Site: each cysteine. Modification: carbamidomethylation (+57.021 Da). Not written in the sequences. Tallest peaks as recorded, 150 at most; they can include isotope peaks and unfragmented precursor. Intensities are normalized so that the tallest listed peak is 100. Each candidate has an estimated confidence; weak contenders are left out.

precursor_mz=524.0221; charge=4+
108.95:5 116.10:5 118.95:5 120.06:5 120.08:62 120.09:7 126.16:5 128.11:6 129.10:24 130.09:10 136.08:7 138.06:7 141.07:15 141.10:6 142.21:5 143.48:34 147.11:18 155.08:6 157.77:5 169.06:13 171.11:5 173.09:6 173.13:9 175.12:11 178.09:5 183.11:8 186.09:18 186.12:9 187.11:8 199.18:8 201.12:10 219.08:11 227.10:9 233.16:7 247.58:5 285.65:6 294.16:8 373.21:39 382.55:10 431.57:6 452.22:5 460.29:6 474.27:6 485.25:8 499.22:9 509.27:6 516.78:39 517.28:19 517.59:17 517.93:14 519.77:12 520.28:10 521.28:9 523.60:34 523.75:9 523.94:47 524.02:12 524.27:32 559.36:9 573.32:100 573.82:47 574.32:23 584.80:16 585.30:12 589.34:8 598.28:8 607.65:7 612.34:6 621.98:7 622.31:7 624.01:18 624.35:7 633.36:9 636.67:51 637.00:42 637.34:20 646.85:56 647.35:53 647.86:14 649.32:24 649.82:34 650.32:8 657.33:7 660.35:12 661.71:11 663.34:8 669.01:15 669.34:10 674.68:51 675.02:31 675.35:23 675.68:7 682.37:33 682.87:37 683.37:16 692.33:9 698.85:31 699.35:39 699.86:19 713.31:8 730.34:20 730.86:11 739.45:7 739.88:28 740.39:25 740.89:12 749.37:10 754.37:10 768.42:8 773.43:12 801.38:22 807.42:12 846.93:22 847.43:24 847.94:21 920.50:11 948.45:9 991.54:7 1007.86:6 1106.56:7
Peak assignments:
120.08  F immonium
129.10  y1-H2O
130.09  y1-NH3
147.11  y1
169.06  b2-NH3
186.09  b2
187.11  y3^2+
227.10  internal-PE
373.21  y3
382.55  y9^3+
431.57  y10^3+
499.22  b5-NH3
516.78  y8^2+
517.28  y8^2+ M+1
519.77  prec-NH3^4+
520.28  y4
524.02  prec^4+
573.32  y9^2+
573.82  y9^2+ M+1
574.32  y9^2+ M+2
598.28  b6-NH3
607.65  y15^3+
633.36  y5
636.67  y16^3+
637.00  y16^3+ M+1
637.34  y16^3+ M+2
646.85  y10^2+
647.35  y10^2+ M+1
647.86  y10^2+ M+2
674.68  y17^3+
675.02  y17^3+ M+1
675.35  y17^3+ M+2
675.68  y17^3+ M+3
682.37  y11^2+
682.87  y11^2+ M+1
683.37  y11^2+ M+2
713.31  b7-NH3
730.34  b7
730.86  b13^2+
739.88  y12^2+
740.39  y12^2+ M+1
801.38  b8
846.93  y14^2+
847.43  y14^2+ M+1
847.94  y14^2+ M+2
Top candidate: ANSKDVDAFLQRDIFPEK
Estimated confidence: 99%
Modifications: none | Precursor mass error: +0.2 ppm | From protein: Condensin complex subunit dpy-26 (dpy-26, G5EGE9) | Protein's organism: Caenorhabditis elegans | Neutral mass: 2092.059 Da | Order taken from the database: D5-V6, Q11-D13, P16-E17

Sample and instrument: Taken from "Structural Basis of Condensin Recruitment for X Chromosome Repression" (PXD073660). Source species: Caenorhabditis elegans. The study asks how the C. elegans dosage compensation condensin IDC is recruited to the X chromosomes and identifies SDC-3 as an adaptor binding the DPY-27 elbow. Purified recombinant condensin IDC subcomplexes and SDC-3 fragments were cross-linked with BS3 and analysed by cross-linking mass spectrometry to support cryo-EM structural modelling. Sample details: treatment: BS3 cross-linking; dose: 0.5 mM BS3; extract: in-gel trypsin digest of cross-linked bands. The peptides come from proteins digested with trypsin. Spectrometer: Orbitrap Ascend.